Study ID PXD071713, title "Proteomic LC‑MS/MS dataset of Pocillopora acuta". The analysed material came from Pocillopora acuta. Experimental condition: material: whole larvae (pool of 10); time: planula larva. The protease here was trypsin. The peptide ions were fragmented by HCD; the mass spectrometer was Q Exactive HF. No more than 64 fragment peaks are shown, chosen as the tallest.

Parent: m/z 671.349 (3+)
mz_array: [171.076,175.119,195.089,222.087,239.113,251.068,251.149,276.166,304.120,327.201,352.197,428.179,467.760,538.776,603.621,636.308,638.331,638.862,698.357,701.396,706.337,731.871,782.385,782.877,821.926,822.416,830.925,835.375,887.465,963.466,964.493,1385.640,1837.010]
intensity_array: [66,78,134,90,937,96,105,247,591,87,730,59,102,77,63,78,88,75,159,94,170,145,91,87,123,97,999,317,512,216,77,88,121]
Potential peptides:
1) THLPTKEEIKEEATETR 0.99
PTMs: none
Monoisotopic mass: 2011.0222 Da
Bond coverage: 10 of 16
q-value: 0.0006
Neutral mass: 2011.025 Da
Residues the ladder does not order: T1-H2, K6-E8, E12-E15
Fragment matches: {"175.119": "y1", "276.166": "y2", "706.337": "y6", "835.375": "y7", "963.466": "y8", "538.776": "y9²⁺", "731.871": "y12²⁺", "782.385": "y13²⁺", "830.925": "y14²⁺", "887.465": "y15²⁺", "239.113": "b2", "352.197": "b3", "821.926": "y14-H2O²⁺", "822.416": "y14-NH3²⁺", "251.149": "int HL", "327.201": "int PTK"}